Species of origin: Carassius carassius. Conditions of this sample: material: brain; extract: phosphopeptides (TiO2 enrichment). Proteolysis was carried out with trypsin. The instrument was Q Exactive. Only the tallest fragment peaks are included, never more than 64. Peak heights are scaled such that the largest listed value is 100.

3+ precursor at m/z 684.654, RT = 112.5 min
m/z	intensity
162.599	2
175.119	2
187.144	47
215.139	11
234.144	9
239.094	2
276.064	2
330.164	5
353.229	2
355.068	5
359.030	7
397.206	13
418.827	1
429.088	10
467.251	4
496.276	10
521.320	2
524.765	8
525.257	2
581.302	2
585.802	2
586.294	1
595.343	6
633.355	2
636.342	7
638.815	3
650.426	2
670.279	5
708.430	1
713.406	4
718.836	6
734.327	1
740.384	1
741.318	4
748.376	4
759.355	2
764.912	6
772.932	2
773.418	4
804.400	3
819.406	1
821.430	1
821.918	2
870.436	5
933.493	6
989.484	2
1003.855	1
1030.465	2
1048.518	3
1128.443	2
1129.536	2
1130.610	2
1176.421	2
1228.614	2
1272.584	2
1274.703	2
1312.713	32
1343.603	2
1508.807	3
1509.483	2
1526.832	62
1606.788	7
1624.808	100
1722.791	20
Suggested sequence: TLDPRVS(+79.97)VDS(+79.97)NLVVYSK (prob. 95%)
Mods: phosphorylation on S7 and phosphorylation on S10
Elemental formula: C83H140N22O34P2
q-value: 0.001
Observed mass: 2050.940 Da
Order not fixed by the main ion series: T1-L2, P4-D9, S10-N11, S16-K17
Interpreted peaks: 1624.808: y14-H3PO4, 187.144: a2, 1722.791: y14, 397.206: y3, 215.139: b2, 496.276: y4, 234.144: y2, 595.343: y5, 330.164: b3, 989.484: y8, 353.229: int PRV, 1272.584: y11-H3PO4, 708.430: y6, 734.327: int PRVS(+79.97)VD